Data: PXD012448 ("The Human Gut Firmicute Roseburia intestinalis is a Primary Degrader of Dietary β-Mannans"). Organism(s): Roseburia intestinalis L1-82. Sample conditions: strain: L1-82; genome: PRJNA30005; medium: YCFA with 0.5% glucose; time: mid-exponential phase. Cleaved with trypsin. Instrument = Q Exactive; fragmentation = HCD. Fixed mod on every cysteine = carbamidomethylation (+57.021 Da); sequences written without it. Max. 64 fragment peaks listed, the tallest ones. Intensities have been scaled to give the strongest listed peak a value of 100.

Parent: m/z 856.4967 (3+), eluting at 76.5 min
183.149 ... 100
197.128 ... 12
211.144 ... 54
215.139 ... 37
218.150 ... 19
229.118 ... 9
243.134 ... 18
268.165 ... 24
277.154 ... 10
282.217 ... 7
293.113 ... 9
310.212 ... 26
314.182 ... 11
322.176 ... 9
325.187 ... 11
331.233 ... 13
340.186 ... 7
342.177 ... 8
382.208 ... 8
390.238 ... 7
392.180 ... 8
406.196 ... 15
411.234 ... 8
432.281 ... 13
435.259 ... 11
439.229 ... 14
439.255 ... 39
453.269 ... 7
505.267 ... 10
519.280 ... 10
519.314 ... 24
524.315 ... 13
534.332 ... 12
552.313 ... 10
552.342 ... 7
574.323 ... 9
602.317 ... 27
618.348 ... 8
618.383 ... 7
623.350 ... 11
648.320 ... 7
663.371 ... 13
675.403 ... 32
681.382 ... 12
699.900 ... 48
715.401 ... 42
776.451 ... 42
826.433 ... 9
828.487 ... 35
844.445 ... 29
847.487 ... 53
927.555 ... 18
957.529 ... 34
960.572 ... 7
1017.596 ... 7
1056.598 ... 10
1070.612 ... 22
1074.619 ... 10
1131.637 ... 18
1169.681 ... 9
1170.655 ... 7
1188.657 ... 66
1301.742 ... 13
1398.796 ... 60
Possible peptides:
  ELPLVEYILVPIGGGGLATGVSTLAK (confidence 99%)
Formula: C119H199N27O35 | Calculated monoisotopic mass: 2566.4622 Da | Precursor error: +2.4 ppm | Cleavages seen: 23 of 25 | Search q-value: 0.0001 | Measured neutral mass: 2566.468 Da
Assigned peaks:
y_2 +AK: 218.15
y_3 +L: 331.23
y_4 +T: 432.28
y_5 +S: 519.31
y_6 +V: 618.38
y_7 +G: 675.40
y_8 +T: 776.45
y_9 +A: 847.49
y_10 +L: 960.57
y_11 +G: 1017.60
y_12 +G: 1074.62
y_13 +G: 1131.64
y_14 +G: 1188.66
y_15 +I: 1301.74
y_16 +P: 1398.80
y_16++: 699.90
b_2 +EL: 243.13
b_3 +P: 340.19
b_4 +L: 453.27
b_5 +V: 552.34
b_6 +E: 681.38
b_7 +Y: 844.45
b_8 +I: 957.53
b_9 +L: 1070.61
b_10 +V: 1169.68
y_12-H2O: 1056.60
y_14-H2O: 1170.66
b_3-H2O: 322.18
b_4-H2O: 435.26
b_5-H2O: 534.33
b_6-H2O: 663.37
b_7-H2O: 826.43
a_2: 215.14
internal LP-CO: 183.15
internal VP: 197.13
internal LP: 211.14
internal VE: 229.12
internal PIG: 268.17
internal YI: 277.15
internal EY: 293.11
internal PLV: 310.21
internal PIGG: 325.19
internal PIGGG: 382.21
internal YIL: 390.24
internal VEY: 392.18
internal EYI: 406.20
internal PIGGGG: 439.23
internal PLVE: 439.26
internal LVEY: 505.27
internal EYIL: 519.28
internal PLVEY: 602.32
internal PLVEYI: 715.40